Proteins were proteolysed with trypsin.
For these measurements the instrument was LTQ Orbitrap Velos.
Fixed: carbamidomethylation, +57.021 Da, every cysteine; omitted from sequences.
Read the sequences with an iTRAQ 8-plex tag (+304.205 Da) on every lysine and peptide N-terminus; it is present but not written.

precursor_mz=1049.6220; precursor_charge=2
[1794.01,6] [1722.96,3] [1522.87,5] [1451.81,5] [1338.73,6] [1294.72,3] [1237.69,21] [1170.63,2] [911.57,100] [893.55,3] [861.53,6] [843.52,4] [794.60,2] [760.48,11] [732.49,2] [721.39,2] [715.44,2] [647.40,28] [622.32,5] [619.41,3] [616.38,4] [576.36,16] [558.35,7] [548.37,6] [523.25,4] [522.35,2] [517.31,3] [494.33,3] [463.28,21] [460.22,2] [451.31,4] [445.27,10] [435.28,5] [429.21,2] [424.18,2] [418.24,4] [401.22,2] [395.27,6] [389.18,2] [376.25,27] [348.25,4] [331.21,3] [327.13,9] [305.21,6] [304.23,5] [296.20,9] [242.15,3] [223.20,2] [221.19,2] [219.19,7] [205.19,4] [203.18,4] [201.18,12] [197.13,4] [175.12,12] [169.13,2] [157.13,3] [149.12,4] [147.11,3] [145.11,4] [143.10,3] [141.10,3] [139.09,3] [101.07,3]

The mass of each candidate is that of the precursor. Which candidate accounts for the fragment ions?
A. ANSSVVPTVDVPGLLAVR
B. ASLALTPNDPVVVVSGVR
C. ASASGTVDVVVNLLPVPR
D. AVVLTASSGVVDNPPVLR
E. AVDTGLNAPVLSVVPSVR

Pick B, ASLALTPNDPVVVVSGVR.

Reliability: 99%
Fragment matches: int. PV-CO = 169.13, y1 = 175.12, int. PV = 197.13, int. PVV = 296.20, whole tag = 305.21, int. PND = 327.13, y3 = 331.21, a1 = 348.25, b1 = 376.25, int. PVVV = 395.27, y4-NH3 = 401.22, y4 = 418.24, int. PNDP = 424.18, a2 = 435.28, b2-H2O = 445.27, b2 = 463.28, int. PVVVV = 494.33, y5 = 517.31, int. PNDPV = 523.25, a3 = 548.37, b3-H2O = 558.35, b3 = 576.36, y6 = 616.38, a4 = 619.41, int. PNDPVV = 622.32, b4 = 647.40, y7 = 715.44, a5 = 732.49, b5 = 760.48, b6-H2O = 843.52, b6 = 861.53, y9-H2O = 893.55, y9 = 911.57, b9-NH3 = 1170.63, y12 = 1237.69, y13 = 1338.73, y14 = 1451.81, y15 = 1522.87, y17 = 1722.96